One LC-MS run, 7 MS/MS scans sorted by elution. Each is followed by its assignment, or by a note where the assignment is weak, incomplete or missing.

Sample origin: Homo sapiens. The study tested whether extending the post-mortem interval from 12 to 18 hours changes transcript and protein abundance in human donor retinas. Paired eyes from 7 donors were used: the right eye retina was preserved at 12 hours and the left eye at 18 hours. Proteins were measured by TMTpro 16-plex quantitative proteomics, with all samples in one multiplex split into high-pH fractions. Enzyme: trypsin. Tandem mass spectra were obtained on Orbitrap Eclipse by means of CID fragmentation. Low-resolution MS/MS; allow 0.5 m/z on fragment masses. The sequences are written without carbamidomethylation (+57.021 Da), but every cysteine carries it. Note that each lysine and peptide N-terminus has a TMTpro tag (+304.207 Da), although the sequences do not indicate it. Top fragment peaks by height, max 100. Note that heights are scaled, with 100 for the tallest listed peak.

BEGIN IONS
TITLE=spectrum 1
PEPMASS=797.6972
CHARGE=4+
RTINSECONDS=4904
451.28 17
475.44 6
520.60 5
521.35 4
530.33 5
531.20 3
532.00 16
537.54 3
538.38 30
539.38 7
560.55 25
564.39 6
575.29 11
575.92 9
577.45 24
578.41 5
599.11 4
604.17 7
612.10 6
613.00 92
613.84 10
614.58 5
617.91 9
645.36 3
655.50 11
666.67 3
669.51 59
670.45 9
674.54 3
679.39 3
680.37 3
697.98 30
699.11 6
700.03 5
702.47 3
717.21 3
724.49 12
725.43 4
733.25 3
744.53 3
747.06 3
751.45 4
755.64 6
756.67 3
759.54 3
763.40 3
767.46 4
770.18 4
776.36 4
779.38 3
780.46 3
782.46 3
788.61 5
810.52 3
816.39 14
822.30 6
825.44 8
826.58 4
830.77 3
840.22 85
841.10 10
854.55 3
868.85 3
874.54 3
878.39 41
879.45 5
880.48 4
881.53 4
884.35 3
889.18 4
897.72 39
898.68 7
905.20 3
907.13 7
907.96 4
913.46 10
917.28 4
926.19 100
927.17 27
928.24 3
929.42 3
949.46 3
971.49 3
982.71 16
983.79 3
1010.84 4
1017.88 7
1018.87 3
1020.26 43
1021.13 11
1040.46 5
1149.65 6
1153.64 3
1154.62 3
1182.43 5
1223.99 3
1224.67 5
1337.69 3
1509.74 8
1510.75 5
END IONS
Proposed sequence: AVEFECLALGDPKPQVTWSK, confident, 99%
Molecular formula: C127[13C]21H234N28[15N]6O40S
Intensity explained: 61%
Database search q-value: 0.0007
Species: Homo sapiens
Peptide ends: one end was not made by the enzyme
Fragment annotation:
mz,ion
451.28,y1+
475.44,b2+
538.38,y2+
539.38,y2+ isotope
575.29,y7++
577.45,b7++
613.00,b8++
617.91,y11+++
655.50,y12+++
669.51,b9++
697.98,b10++
724.49,y3+
725.43,y3+ isotope
751.45,b4+
825.44,y4+
826.58,y4+ isotope
840.22,y9++
897.72,y10++
926.19,y11++
982.71,y12++
1020.26,b13++
1040.46,b6+
1149.65,y7+
1153.64,b7+
1224.67,b8+
1337.69,b9+
1509.74,b11+
1510.75,b11+ isotope

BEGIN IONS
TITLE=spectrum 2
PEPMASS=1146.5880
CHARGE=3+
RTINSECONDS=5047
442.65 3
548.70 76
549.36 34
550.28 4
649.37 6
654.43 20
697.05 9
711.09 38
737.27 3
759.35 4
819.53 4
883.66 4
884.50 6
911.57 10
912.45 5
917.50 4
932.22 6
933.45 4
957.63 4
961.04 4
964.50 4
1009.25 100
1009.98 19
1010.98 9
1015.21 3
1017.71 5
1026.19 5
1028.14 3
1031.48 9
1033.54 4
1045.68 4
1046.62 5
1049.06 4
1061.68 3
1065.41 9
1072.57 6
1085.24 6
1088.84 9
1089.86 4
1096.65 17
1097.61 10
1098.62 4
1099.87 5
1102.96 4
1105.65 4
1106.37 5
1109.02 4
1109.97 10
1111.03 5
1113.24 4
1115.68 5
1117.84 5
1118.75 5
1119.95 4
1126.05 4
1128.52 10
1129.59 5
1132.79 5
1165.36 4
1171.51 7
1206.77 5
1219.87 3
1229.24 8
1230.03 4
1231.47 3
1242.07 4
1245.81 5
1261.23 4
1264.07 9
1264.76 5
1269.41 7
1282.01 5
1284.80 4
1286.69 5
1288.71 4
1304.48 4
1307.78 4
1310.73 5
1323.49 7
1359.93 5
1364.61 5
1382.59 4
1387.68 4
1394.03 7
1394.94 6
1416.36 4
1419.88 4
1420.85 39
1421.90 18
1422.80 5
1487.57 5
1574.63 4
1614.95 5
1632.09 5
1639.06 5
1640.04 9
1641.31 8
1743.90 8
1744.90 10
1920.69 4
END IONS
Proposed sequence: FKPDPNIPPTFSAFNEDYVGSGWSR at M+1, confident, 99%
Molecular formula: C147[13C]14H232N34[15N]4O45
Intensity explained: 46%
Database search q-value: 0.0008
Species: Homo sapiens
Fragment annotation:
mz,ion
548.70,b4++
649.37,y6+
654.43,b6++
711.09,b7++
884.50,b2+
911.57,y8+
912.45,y8+ isotope
1009.25,y18++
1065.41,y19++
1096.65,b4+
1097.61,b4+ isotope
1264.07,b17++
1269.41,y11+
1307.78,b6+
1420.85,b7+
1421.90,b7+ isotope
1487.57,y13+
1574.63,y14+
1614.95,b9+

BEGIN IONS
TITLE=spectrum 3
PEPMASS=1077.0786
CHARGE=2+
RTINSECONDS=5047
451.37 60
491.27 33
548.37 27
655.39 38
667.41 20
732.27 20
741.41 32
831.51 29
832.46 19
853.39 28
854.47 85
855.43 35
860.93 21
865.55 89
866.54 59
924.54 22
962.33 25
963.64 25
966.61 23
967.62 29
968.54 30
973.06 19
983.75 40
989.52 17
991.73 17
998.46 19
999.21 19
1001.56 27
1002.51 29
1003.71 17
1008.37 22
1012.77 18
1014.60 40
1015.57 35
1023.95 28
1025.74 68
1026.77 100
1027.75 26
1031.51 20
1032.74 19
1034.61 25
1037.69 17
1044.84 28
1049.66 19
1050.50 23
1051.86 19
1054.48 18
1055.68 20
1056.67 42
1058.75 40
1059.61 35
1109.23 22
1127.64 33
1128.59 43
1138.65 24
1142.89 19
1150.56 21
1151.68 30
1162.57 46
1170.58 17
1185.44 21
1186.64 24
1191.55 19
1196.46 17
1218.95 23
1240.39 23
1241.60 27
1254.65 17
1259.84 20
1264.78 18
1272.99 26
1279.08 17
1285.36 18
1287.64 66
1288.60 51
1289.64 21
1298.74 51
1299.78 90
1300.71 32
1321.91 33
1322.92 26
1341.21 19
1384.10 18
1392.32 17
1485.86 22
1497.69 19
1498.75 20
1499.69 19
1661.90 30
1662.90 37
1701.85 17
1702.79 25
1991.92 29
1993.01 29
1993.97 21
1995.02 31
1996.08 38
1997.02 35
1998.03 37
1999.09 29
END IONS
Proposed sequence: ADSYICLCPLGFK at M+1, confident, 99%
Molecular formula: C85[13C]14H156N18[15N]4O26S2
Intensity explained: 30%
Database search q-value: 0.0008
Species: Homo sapiens
Fragment annotation:
mz,ion
451.37,y1+
491.27,b2+
655.39,y3+
741.41,b4+
831.51,y11++
854.47,b5+
855.43,b5+ isotope
865.55,y5+
866.54,y5+ isotope
1014.60,b6+
1025.74,y6+
1127.64,b7+
1138.65,y7+
1287.64,b8+
1288.60,b8+ isotope
1298.74,y8+
1497.69,b10+
1498.75,b10+ isotope
1661.90,y11+
1662.90,y11+ isotope
1701.85,b12+

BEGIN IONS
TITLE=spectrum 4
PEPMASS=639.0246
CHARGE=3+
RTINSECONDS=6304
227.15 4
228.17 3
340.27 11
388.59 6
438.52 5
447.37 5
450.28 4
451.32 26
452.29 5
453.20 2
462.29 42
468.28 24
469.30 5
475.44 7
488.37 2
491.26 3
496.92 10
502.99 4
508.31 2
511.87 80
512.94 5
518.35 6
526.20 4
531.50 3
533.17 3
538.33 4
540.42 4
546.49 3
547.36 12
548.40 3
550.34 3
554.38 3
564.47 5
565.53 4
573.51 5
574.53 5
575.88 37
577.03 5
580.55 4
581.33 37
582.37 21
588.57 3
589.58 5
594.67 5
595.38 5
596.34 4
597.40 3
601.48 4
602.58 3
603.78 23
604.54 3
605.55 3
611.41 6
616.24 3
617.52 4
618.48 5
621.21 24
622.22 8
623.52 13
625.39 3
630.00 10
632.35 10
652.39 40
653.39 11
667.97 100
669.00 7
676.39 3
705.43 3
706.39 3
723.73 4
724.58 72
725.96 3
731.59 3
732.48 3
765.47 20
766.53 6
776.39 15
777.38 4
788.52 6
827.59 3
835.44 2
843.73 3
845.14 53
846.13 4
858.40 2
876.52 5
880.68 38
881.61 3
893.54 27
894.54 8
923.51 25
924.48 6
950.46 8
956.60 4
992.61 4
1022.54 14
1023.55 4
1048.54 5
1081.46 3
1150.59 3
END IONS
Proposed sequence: TSPDAFVQLALQLAH, possible, 50%; TSPDAFVQIALQLAH, possible, 50%
Mass alone cannot separate the I and L versions.
Fragment annotation (first sequence):
mz,ion
227.15,y2+
340.27,y3+
447.37,y8++
450.28,y4-H2O+
451.32,y4-NH3+
452.29,y4-NH3+ isotope
462.29,b6++
468.28,y4+
469.30,y4+ isotope
496.92,y9++
511.87,b7++
575.88,b8++
581.33,y5+
623.52,b9-H2O++
632.35,b9++
652.39,y6+
653.39,y6+ isotope
667.97,b10++
705.43,b4+
724.58,b11++
765.47,y7+
766.53,y7+ isotope
776.39,b5+
777.38,b5+ isotope
845.14,b13++
880.68,b14++
893.54,y8+
894.54,y8+ isotope
923.51,b6+
924.48,b6+ isotope
992.61,y9+
1022.54,b7+
1023.55,b7+ isotope
1150.59,b8+

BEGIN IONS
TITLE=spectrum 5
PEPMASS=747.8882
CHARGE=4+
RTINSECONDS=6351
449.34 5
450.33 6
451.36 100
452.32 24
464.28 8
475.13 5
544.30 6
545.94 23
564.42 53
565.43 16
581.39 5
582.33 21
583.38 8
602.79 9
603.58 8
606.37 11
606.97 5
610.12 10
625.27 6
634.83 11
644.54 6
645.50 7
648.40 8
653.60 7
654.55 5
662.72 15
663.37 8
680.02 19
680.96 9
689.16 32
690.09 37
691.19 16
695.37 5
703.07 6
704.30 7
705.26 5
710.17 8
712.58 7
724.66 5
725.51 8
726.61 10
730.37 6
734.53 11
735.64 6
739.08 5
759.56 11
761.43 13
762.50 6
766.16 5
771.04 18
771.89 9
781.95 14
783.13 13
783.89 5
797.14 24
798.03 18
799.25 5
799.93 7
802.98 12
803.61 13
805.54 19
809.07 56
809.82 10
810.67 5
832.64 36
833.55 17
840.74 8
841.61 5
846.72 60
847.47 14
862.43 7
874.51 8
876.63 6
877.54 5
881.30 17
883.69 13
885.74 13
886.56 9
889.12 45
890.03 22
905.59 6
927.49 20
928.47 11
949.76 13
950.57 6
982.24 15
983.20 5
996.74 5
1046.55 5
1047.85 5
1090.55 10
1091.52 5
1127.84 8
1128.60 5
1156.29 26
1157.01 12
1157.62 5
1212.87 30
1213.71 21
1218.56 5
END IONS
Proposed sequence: YLCDAYQCADVIWQYGLLK at M+1, confident, 98%
Molecular formula: C125[13C]14H209N27[15N]4O37S2
Intensity explained: 38%
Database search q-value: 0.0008
Species: Homo sapiens
Fragment annotation:
mz,ion
451.36,y1+
452.32,y1+ isotope
564.42,y2+
565.43,y2+ isotope
581.39,b2+
690.09,b8++
712.58,y9++
725.51,b9++
734.53,y4+
735.64,y4+ isotope
805.54,y11++
832.64,b11++
885.74,y12++
889.12,b12++
927.49,b5+
928.47,b5+ isotope
949.76,y13++
982.24,b13++
1090.55,b6+
1091.52,b6+ isotope
1156.29,b16++
1212.87,b17++
1218.56,b7+

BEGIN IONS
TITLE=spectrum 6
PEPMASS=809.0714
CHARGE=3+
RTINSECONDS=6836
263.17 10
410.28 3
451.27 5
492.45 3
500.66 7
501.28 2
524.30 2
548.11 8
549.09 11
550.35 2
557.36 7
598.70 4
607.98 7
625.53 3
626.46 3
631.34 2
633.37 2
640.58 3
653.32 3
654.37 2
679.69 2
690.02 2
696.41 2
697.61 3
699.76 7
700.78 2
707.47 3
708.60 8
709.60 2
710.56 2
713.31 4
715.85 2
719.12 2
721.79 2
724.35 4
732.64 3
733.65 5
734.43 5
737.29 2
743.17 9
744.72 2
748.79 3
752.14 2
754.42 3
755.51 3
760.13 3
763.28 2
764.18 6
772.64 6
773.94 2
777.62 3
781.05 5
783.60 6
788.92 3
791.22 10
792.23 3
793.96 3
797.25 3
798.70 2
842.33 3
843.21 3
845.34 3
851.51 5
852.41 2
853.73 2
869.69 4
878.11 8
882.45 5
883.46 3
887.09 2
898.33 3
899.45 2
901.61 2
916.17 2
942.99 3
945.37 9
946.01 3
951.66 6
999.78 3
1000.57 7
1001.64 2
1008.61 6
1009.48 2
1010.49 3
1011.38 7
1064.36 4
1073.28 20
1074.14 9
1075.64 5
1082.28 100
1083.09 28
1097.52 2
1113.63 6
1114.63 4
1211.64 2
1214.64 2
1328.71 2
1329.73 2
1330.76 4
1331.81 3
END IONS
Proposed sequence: STFFNVLTNSQASAENFPF, probable, 90%
Molecular formula: C105[13C]7H162N24[15N]2O34
Intensity explained: 36%
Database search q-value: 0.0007
Species: Homo sapiens
Peptide ends: one end was not made by the enzyme
Fragment annotation:
mz,ion
263.17,y2+
410.28,y3+
524.30,y4+
653.32,y5+
708.60,b10++
724.35,y6+
882.45,y8+
901.61,b5+
1000.57,b6+
1001.64,b6+ isotope
1010.49,y9+
1073.28,b17-H2O++
1082.28,b17++
1097.52,y10+
1113.63,b7+
1114.63,b7+ isotope
1211.64,y11+
1214.64,b8+
1328.71,b9+
1329.73,b9+ isotope

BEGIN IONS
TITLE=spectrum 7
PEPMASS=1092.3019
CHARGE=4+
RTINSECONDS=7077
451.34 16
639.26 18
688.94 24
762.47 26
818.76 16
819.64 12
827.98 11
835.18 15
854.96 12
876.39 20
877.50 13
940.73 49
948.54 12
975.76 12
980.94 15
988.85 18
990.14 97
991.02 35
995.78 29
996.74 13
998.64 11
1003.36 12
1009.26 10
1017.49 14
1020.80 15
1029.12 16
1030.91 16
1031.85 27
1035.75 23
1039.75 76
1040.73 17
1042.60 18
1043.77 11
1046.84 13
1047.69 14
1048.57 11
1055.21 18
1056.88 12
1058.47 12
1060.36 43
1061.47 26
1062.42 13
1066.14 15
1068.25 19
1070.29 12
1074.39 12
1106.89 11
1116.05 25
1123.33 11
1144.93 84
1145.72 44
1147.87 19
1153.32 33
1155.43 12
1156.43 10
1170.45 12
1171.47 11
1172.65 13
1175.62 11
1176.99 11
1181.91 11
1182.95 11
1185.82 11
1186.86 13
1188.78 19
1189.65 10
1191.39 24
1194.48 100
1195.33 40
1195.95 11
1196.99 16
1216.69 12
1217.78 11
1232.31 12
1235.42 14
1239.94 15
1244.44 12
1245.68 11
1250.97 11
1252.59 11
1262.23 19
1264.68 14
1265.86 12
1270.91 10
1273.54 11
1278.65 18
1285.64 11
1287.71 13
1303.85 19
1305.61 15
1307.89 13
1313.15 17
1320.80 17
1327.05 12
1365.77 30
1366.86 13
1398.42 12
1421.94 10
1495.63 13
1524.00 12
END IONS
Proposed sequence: VCHGDCEDVFLDQVVGGLAPLLLHLQDPQATVASACR at M+1, probable, 90%
Molecular formula: C182[13C]7H303N51[15N]2O59S3
Intensity explained: 36%
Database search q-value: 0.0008
Species: Homo sapiens
Fragment annotation:
mz,ion
688.94,b9++
762.47,b10++
876.39,b12++
940.73,b13++
990.14,b14++
995.78,y18++
1039.75,b15++
1060.36,y10+
1061.47,y10+ isotope
1116.05,y21++
1144.93,y22++
1153.32,b18++
1175.62,y11+
1188.78,b19++
1194.48,y23++
1307.89,y25++
1421.94,y27++
1495.63,y28++ or a10+